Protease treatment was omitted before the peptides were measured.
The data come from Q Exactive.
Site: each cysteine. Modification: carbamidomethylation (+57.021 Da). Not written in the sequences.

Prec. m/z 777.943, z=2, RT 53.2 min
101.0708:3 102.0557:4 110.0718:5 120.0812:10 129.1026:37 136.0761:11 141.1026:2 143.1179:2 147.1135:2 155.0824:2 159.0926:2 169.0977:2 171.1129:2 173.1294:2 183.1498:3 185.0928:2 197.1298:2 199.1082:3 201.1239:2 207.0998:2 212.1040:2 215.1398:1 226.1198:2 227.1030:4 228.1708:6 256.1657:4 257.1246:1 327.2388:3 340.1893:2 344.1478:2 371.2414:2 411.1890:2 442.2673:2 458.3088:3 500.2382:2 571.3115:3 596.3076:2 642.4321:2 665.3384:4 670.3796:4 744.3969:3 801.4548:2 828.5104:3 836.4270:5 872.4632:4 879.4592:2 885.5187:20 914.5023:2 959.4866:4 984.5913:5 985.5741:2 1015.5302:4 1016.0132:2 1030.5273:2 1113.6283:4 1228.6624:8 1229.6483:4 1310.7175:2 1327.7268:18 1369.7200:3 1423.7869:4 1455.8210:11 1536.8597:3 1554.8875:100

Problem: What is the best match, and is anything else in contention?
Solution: VKVDEVGGEALGRLL [99%]

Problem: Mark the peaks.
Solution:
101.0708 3 ?
102.0557 4 imm E
110.0718 5 ?
120.0812 10 ?
129.1026 37 ?
136.0761 11 ?
141.1026 2 ?
143.1179 2 ?
147.1135 2 ?
155.0824 2 ?
159.0926 2 ?
169.0977 2 ?
171.1129 2 ?
173.1294 2 ?
183.1498 3 ?
185.0928 2 ?
197.1298 2 ?
199.1082 3 ?
201.1239 2 ?
207.0998 2 ?
212.1040 2 ?
215.1398 1 ?
226.1198 2 ?
227.1030 4 ?
228.1708 6 b2
256.1657 4 ?
257.1246 1 ?
327.2388 3 b3
340.1893 2 ?
344.1478 2 int. VDE
371.2414 2 ?
411.1890 2 ?
442.2673 2 b4
458.3088 3 y4
500.2382 2 ?
571.3115 3 b5
596.3076 2 ?
642.4321 2 y6
665.3384 4 ?
670.3796 4 b6
744.3969 3 ?
801.4548 2 ?
828.5104 3 ?
836.4270 5 ?
872.4632 4 ?
879.4592 2 ?
885.5187 20 y9
914.5023 2 ?
959.4866 4 ?
984.5913 5 y10
985.5741 2 ?
1015.5302 4 ?
1016.0132 2 ?
1030.5273 2 ?
1113.6283 4 y11
1228.6624 8 y12
1229.6483 4 ?
1310.7175 2 b13
1327.7268 18 y13
1369.7200 3 ?
1423.7869 4 b14
1455.8210 11 y14
1536.8597 3 ?
1554.8875 100 precursor

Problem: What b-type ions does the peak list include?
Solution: b2, b3, b4, b5, b6, b13 and b14.